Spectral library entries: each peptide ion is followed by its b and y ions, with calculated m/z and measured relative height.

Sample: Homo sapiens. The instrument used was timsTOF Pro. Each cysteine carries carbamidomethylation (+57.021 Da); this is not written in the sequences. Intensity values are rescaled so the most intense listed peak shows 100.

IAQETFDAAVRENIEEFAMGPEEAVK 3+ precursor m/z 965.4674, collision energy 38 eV
Mz 601.812 Int 58 (b11 2+)
Mz 672.356 Int 42 (y6)
Mz 729.378 Int 91 (y7)
Mz 779.897 Int 58 (b14 2+)
Mz 805.373 Int 6 (b7)
Mz 846.893 Int 100 (y15 2+)
Mz 860.418 Int 75 (y8)
Mz 908.939 Int 44 (b16 2+)
Mz 931.455 Int 22 (y9)
Mz 974.478 Int 74 (y17 2+)
Mz 1017.992 Int 59 (b18 2+)
Mz 1045.515 Int 80 (y19 2+)
Mz 1078.524 Int 40 (y10)
Mz 1083.512 Int 7 (b19 2+)
Mz 1103.028 Int 23 (y20 2+)
Mz 1160.549 Int 84 (b21 2+)
Mz 1207.566 Int 8 (y11)
Mz 1227.086 Int 54 (y22 2+)
Mz 1291.608 Int 43 (y23 2+)

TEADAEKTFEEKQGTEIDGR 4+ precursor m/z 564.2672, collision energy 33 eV
Mz 347.167 Int 52 (y3)
Mz 460.251 Int 73 (y4)
Mz 502.262 Int 87 (y9 2+)
Mz 589.294 Int 96 (y5)
Mz 690.342 Int 33 (y6)
Mz 747.363 Int 90 (y7)
Mz 755.363 Int 75 (y13 2+)
Mz 875.422 Int 73 (y8)
Mz 883.931 Int 100 (y15 2+)
Mz 919.450 Int 74 (y16 2+)
Mz 1003.517 Int 78 (y9)
Mz 1132.559 Int 22 (y10)
Mz 1261.602 Int 32 (y11)

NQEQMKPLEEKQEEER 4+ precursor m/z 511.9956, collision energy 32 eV
Mz 304.162 Int 49 (y2)
Mz 409.704 Int 100 (y6 2+)
Mz 433.204 Int 66 (y3)
Mz 474.225 Int 55 (y7 2+)
Mz 562.247 Int 57 (y4)
Mz 643.815 Int 68 (y10 2+)
Mz 690.305 Int 51 (y5)
Mz 759.345 Int 25 (b6)
Mz 818.400 Int 39 (y6)
Mz 947.443 Int 34 (y7)
Mz 1076.485 Int 23 (y8)
Mz 1189.570 Int 42 (y9)